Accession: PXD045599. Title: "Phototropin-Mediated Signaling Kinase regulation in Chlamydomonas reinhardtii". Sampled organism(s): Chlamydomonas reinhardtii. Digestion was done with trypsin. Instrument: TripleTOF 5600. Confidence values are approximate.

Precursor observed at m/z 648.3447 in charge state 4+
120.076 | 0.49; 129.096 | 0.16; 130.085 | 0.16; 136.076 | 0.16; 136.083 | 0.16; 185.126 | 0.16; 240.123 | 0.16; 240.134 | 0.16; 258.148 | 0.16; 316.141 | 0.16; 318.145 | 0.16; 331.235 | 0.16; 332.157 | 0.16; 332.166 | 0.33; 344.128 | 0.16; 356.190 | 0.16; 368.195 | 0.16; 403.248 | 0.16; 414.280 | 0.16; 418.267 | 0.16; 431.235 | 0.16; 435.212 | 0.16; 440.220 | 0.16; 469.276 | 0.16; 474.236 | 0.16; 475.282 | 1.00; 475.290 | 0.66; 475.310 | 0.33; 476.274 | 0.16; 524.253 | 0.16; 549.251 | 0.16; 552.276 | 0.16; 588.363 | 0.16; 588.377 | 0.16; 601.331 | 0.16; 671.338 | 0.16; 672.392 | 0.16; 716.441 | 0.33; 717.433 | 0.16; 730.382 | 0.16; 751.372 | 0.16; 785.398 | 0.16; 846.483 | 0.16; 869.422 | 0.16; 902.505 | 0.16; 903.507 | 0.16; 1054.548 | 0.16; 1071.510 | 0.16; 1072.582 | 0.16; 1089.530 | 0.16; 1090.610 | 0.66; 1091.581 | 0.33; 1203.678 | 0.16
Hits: {"LAM[Oxidation]VSFFGYGVQALSTGEGALGSLAK": 0.90}
Mass error: +13.4 ppm
Explained intensity: 34%
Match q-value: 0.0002
Organism: Chlamydomonas reinhardtii
Peaks accounted for: 331.235 [y3]; 418.267 [y4]; 475.290 [y5]; 588.377 [y6]; 716.441 [y8]; 902.505 [y10]; 1203.678 [y13]; 185.126 [b2]; 332.166 [b3]; 431.235 [b4]; 869.422 [b8]; 1089.530 [b10]; 130.085 [y1-NH3]; 1072.582 [y12-H2O]; 1071.510 [b10-H2O]; 240.134 [internal LGS-H2O]; 258.148 [internal LGS]; 136.076 [imm. Y]; 903.507 [y10 M+1]